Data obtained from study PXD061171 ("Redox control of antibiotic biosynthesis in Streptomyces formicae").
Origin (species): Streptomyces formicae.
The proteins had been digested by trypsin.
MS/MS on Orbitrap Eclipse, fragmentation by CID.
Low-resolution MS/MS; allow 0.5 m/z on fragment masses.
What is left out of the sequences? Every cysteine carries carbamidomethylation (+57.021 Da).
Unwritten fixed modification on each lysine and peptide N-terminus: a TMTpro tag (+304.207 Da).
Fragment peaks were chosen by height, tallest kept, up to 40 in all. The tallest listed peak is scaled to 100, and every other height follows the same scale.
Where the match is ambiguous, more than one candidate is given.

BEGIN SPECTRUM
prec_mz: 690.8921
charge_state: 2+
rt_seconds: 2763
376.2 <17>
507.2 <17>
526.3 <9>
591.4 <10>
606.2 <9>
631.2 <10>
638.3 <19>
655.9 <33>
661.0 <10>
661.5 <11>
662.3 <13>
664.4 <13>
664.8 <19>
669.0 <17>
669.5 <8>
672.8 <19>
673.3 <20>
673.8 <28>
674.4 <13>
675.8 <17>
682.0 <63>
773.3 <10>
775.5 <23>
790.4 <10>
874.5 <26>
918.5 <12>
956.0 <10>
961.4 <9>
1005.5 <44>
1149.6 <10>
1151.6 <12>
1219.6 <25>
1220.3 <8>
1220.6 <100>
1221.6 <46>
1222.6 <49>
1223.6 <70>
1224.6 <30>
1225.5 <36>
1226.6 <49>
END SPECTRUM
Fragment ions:
ion	m/z
y5	507.2
y6	606.2
y8	790.4
y9	918.5
y10	1005.5
b1	376.2
b3	591.4
b4	662.3
b5	775.5
b6	874.5
b7	961.4
b9	1149.6
parent-H2O^2+	682.0
Sequences that fit:
#1 ASQALVSSTGR | 99%
Error: +0.2 ppm
Explained intensity: 27%
Cleavages seen: 8 of 10
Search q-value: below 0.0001
From protein: Methyl-accepting chemotaxis protein (KY5_6292c, A0A291QHM3)
Residues: 329-339
Observed mass: 1379.770 Da
Residues whose order the peaks leave open: S8-T9, G10-R11